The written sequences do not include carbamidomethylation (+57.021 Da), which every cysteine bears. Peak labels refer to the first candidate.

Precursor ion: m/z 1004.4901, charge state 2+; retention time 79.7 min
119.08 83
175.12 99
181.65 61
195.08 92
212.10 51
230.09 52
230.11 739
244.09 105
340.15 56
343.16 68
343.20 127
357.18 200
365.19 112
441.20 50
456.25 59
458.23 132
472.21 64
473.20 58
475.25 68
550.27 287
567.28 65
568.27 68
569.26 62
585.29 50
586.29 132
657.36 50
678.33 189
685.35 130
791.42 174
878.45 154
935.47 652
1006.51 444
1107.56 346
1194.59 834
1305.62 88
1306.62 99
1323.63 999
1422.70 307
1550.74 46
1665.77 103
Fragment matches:
y1 +R: 175.12
y2 +W(+3.99): 365.19
y4 +GQ: 550.27
y5 +Q: 678.33
y6 +L: 791.42
y7 +S: 878.45
y8 +G: 935.47
y9 +A: 1006.51
y10 +T: 1107.56
y11 +S: 1194.59
y12 +E: 1323.63
y13 +V: 1422.70
y14 +Q: 1550.74
b2 +TQ: 230.11
b3 +I: 343.20
b4 +D: 458.23
b5 +Q: 586.29
b6 +V: 685.35
y12-H2O: 1305.62
b2-H2O: 212.10
b4-NH3: 441.20
b5-H2O: 568.27
b5-NH3: 569.26
a6: 657.36
internal-DQ: 244.09
internal-QID: 357.18
internal-IDQV: 456.25
y12-H2O iso1: 1306.62
Peptide matches:
* TQIDQVESTAGSLQGQW(+3.99)R (prob. 90%)
Calculated mass: 2006.9657 Da; Error: -0.0 ppm; Intensity explained: 89%; Bond coverage: 15 of 17; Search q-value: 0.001

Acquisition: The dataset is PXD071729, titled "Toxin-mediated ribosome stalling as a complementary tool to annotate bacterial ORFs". The sample originates from Mycobacterium tuberculosis H37Rv. For digestion, trypsin was used. Instrument | Orbitrap Eclipse.